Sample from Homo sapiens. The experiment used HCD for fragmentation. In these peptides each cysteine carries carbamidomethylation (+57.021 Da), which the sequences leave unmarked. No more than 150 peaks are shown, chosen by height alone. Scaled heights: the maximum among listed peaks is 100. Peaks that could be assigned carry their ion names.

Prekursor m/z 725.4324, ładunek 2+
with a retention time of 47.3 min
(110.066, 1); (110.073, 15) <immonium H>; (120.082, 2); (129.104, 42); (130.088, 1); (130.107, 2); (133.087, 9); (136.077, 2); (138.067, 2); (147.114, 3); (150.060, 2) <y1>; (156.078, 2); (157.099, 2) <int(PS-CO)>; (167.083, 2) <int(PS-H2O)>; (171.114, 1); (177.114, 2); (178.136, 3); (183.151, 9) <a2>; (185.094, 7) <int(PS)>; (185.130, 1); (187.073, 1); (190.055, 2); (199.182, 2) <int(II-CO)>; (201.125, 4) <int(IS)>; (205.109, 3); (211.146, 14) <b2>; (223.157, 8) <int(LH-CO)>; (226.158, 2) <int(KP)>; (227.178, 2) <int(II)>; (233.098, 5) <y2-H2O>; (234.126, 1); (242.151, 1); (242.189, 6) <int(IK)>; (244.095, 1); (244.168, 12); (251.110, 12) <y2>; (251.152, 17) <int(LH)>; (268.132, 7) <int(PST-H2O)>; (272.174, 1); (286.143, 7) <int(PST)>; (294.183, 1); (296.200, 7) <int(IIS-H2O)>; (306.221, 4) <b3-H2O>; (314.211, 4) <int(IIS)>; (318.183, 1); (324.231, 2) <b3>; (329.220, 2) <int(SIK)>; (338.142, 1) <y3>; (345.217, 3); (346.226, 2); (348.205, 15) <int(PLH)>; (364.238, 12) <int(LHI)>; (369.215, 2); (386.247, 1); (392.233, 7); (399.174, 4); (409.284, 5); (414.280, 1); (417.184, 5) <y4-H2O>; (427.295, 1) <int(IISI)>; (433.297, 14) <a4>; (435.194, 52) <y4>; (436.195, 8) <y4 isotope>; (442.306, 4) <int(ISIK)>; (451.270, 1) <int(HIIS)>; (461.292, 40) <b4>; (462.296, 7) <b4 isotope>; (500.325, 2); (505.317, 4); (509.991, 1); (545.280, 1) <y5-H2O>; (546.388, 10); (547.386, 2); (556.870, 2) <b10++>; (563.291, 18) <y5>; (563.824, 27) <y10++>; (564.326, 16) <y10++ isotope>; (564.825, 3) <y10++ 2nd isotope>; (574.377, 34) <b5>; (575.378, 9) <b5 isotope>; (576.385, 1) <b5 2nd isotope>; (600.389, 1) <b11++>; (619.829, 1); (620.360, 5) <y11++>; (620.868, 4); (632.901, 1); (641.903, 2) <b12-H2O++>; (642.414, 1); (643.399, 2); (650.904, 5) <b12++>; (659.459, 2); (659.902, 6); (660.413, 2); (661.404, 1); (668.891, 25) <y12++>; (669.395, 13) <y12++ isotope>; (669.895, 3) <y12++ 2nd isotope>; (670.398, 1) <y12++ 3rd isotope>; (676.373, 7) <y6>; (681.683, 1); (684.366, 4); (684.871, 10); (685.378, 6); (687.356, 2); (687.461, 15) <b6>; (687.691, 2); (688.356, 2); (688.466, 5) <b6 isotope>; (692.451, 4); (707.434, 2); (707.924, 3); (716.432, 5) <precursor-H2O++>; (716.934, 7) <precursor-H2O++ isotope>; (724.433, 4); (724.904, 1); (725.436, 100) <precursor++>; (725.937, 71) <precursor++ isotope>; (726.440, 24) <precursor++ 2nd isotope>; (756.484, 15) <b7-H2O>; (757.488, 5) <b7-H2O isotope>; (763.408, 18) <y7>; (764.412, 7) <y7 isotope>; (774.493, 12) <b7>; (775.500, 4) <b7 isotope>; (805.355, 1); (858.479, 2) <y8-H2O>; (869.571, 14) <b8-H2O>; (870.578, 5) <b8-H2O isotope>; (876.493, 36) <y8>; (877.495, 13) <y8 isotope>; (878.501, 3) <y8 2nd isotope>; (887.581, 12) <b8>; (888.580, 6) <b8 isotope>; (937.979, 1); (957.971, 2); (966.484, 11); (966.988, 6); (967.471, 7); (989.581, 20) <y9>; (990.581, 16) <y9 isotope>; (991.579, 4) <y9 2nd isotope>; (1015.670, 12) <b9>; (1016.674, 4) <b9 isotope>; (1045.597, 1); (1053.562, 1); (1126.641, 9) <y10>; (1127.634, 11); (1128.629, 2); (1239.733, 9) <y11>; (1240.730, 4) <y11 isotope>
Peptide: IPLHIISIKPSTM (99%)
Formula: C67H116N16O17S
Calculated monoisotopic mass: 1448.8425 Da
Bonds covered: 12 of 12
Protein match: Protein artemis (DCLRE1C, Q96SD1)
Taxon: Homo sapiens
Order taken from the database: none